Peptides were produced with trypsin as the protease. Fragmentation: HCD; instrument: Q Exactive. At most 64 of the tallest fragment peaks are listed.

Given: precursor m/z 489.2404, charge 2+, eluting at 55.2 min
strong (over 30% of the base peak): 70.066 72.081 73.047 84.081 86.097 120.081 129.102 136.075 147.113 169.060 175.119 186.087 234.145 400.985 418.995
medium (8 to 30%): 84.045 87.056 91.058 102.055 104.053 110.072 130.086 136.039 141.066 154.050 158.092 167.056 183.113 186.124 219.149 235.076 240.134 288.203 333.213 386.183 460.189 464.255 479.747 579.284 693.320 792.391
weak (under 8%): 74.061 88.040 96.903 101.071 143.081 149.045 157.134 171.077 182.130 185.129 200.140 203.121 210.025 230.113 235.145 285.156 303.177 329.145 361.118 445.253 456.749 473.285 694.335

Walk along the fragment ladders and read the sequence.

Precursor (2+) at m/z 489.2404: neutral mass 976.466 Da.

y ladder, starting at 19.018 for water plus a proton, read from the C-terminus:
y1 147.113: +128.095 = K
y2 234.145: +87.032 = S
y3 333.213: +99.068 = V
y4 464.255: +131.042 = M
y5 579.284: +115.029 = D
y6 693.320: +114.036 = N
y7 792.391: +99.071 = V
The last y ion falls 185.08 short of MH+, which corresponds to a gap that fits A + N, or G + Q (order open)

b series, N-terminal end first, starting from the mass of a proton (1.007):
b2 186.087: +185.080 = a gap that fits A + N, or G + Q (order open)
b3 285.156: +99.069 = V

Putting the steps together: [gap 185.080]VNDMVSK. This is not a full sequence.

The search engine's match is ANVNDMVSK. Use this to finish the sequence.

185.080: AN, 185.080 by calculation
Its calculated mass is 976.465 Da, and the precursor gives 976.466.

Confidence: almost certain, 99%
Matched peaks: 186.087 b2 | 129.102 y1-H2O | 72.081 immonium V | 84.081 immonium K-NH3 | 234.145 y2 | 169.060 b2-NH3 | 147.113 y1 | 693.320 y6 | 792.391 y7 | 579.284 y5 | 130.086 y1-NH3 | 104.053 immonium M | 333.213 y3 | 87.056 immonium N | 158.092 a2 | 464.255 y4 | 460.189 internal VNDM | 361.118 internal NDM | 285.156 b3 | 88.040 immonium D | 329.145 internal VND